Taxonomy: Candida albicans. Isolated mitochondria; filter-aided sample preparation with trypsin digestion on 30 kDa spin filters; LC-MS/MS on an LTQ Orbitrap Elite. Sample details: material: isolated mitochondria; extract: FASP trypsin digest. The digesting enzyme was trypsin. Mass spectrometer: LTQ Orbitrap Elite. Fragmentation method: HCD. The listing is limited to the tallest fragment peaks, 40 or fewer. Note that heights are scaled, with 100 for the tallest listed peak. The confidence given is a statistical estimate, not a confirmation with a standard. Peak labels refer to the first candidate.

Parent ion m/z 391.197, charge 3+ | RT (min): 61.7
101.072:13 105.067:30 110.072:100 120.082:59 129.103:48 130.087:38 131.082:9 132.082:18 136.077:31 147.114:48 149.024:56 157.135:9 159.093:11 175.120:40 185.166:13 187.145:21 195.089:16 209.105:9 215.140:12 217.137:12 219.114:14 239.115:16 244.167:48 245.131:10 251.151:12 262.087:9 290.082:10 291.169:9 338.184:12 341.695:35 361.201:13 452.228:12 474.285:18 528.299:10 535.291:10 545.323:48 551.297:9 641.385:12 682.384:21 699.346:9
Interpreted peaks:
  175.12 y1
  361.20 y2
  474.29 y3
  545.32 y4
  682.38 y5
  341.70 y5++
  528.30 y4-NH3
  110.07 Imm-H
  159.09 Imm-W
Putative peptide: SC[Carbamidomethyl]ELHALWR
Probability correct: 99%
Modifications: carbamidomethylation on C2; Matched intensity: 32%; Backbone bonds with an ion: 5 of 8; Neutral mass: 1170.569 Da; Residues the ladder does not order: S1-L4